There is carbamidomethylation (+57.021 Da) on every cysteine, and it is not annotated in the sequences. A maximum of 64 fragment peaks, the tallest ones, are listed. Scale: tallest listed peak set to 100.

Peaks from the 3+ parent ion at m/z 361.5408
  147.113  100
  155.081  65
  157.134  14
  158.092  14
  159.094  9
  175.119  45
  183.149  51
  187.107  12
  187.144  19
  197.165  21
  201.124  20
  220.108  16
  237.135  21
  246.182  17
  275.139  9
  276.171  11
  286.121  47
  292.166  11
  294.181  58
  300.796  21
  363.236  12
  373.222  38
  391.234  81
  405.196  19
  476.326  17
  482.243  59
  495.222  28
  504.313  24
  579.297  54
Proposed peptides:
1. KYVIPGMFK (almost certain, 99%)
Formula: C53H83N11O11S
Calculated monoisotopic mass: 1081.5994 Da
Precursor mass error: +1.1 ppm
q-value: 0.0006
Protein: Cytoplasmic aconitate hydratase (Aco1, Q63270)
Residues: 602-610
Residues the ladder does not order: K1-Y2, G6-M7
Fragment annotation: 147.11 (y1), 391.23 (b3), 155.08 (internal PG), 482.24 (y4), 294.18 (y2), 579.30 (y5), 286.12 (internal PGM), 373.22 (b3-H2O), 504.31 (b4), 476.33 (a4), 363.24 (a3), 292.17 (b2), 276.17 (y2-H2O), 275.14 (b2-NH3)

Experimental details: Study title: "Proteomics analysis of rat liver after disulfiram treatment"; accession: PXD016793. Sample from Rattus norvegicus. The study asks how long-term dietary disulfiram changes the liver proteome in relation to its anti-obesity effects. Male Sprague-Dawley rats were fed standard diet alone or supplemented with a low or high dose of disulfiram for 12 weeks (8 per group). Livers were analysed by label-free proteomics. Experimental condition: strain: Sprague-Dawley; material: liver; treatment: disulfiram; dose: 100 mg/kg body weight; medium: standard diet; time: 12 weeks. The proteins underwent trypsin digestion. Instrument: Q Exactive; fragmentation: HCD.